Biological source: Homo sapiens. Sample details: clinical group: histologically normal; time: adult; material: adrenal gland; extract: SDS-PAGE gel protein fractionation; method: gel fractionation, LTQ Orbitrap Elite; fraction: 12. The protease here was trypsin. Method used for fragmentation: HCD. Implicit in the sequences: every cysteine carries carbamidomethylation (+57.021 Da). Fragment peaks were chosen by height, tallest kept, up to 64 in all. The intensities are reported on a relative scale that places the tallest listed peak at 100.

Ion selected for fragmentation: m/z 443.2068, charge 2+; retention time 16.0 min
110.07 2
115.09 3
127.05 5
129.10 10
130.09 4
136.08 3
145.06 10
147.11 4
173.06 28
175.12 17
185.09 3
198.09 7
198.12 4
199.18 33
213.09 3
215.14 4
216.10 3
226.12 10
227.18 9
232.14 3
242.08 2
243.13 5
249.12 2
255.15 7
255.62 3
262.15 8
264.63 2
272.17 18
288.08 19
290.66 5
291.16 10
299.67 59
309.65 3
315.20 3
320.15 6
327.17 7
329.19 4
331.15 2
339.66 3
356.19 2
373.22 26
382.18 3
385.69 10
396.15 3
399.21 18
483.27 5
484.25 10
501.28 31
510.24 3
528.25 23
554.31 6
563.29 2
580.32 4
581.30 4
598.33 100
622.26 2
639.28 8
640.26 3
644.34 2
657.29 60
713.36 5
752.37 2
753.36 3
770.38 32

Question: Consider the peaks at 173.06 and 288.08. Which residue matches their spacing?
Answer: With a residue mass of 115.03, aspartate (D) matches the gap of 115.02.

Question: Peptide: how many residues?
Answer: It contains 8 residues.

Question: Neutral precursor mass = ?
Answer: By the relation M = (m/z − 1.00728) × 2, M is 884.399 Da.

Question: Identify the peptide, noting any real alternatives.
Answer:
* N(deam)GDPQTPR 0.99

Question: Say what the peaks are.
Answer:
- 175.12: y1
- 272.17: y2
- 373.22: y3
- 501.28: y4
- 598.33: y5
- 299.67: y5^2
- 713.36: y6
- 770.38: y7
- 385.69: y7^2
- 173.06: b2
- 288.08: b3
- 255.15: y2-NH3
- 356.19: y3-NH3
- 483.27: y4-H2O
- 484.25: y4-NH3
- 580.32: y5-H2O
- 581.30: y5-NH3
- 290.66: y5-H2O^2
- 291.16: y5-NH3^2
- 752.37: y7-H2O
- 145.06: a2
- 185.09: internal-DP-CO
- 198.12: internal-PQ-CO
- 213.09: internal-DP
- 226.12: internal-PQ
- 327.17: internal-PQT